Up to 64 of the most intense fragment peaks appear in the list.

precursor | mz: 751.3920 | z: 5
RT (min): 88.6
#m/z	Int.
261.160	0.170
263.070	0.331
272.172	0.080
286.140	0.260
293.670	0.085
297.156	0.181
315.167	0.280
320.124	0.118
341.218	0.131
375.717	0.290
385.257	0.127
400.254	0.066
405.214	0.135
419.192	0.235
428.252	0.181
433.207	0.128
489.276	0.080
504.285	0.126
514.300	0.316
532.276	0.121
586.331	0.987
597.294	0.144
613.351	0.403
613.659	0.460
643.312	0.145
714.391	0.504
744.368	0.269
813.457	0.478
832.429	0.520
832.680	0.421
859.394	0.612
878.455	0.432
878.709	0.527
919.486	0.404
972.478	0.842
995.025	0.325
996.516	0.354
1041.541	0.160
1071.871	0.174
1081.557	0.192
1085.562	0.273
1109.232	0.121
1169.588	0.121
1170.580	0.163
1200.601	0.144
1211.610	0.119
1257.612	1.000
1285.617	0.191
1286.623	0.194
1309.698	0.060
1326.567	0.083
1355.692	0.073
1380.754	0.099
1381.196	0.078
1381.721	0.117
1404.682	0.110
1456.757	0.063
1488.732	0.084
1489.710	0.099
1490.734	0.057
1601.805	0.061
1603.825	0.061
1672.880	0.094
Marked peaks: 919.49 is y15²⁺, 514.30 is y4, 375.72 is y6²⁺, 315.17 is b3, 297.16 is b3-H2O, 428.25 is b4, 385.26 is y3, 1109.23 is y27³⁺, 272.17 is y2, 1381.20 is b23²⁺, 400.25 is a4, 1603.83 is y13
Possible identities: {"DKAILDIERPDLMIYEPHFTYSLLEHVELPR": 0.90}
Bond coverage: 9 of 30
Protein: Dematin (Dmtn, Q9WV69)
Observed mass: 3751.924 Da
Residues the ladder does not order: D1-A3, L5-E16, P17-H18, F19-L23, L24-E25, H26-V27, P30-R31

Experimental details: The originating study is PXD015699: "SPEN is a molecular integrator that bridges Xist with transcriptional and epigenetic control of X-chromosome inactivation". Species of origin: Mus musculus. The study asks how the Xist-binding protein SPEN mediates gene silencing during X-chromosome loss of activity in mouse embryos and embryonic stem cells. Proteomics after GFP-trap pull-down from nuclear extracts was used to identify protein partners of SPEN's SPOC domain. Sample conditions: material: nuclear extract; extract: GFP-trap immunoprecipitate. enzyme=trypsin. Data were collected with HCD fragmentation on Q Exactive HF-X.